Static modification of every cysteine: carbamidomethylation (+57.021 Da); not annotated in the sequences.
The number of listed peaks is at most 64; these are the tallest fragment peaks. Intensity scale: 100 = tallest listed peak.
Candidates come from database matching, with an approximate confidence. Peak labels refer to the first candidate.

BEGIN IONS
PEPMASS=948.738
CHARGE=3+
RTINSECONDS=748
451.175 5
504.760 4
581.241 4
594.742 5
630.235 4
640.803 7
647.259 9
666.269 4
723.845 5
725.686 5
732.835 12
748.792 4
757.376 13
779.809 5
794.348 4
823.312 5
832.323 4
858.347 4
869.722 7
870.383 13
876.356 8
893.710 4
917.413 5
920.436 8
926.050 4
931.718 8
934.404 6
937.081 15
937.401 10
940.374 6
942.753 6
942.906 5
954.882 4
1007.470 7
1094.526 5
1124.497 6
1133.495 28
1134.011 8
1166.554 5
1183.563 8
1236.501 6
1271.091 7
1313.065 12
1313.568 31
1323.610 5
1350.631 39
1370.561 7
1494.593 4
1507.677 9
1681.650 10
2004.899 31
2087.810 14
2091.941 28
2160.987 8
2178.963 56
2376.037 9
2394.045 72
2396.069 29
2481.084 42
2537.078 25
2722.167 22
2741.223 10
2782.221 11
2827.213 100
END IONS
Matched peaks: 451.175 is y5 | 647.259 is y14(2+) | 666.269 is y7 | 723.845 is b15-H2O(2+) | 732.835 is b15(2+) | 757.376 is b8 | 823.312 is y9-NH3 | 920.436 is b9 | 942.753 is precursor-H2O(3+) | 1007.470 is b10 | 1094.526 is b11 | 1124.497 is b24-H2O(2+) | 1133.495 is b24(2+) | 1236.501 is y13 | 1313.065 is b28(2+) | 1313.568 is b28(2+)+i | 1350.631 is b14 | 1494.593 is y16 | 2004.899 is b21 | 2087.810 is y22 | 2091.941 is b22 | 2160.987 is b23-H2O | 2178.963 is b23 | 2376.037 is b25-H2O | 2394.045 is b25 | 2481.084 is b26 | 2722.167 is b29-NH3
Putative IDs:
* RLSGGSAQYSSANANSGSHATSSSQSGSNS (very likely)
Modified residues: none
Formula: C109H174N40O50
Intensity explained: 56%
Backbone bonds with an ion: 15 of 29
Neutral mass: 2843.192 Da
Order taken from the database: R1-Q8, A12-A14, S18-T21, G27-S28, N29-S30

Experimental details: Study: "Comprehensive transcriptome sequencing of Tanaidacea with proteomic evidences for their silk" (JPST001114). Sampled organism(s): Zeuxo ezoensis. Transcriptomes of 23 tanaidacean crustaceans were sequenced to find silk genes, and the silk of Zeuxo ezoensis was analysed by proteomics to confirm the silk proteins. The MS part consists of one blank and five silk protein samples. Protease: trypsin. The peptides were measured on timsTOF Pro.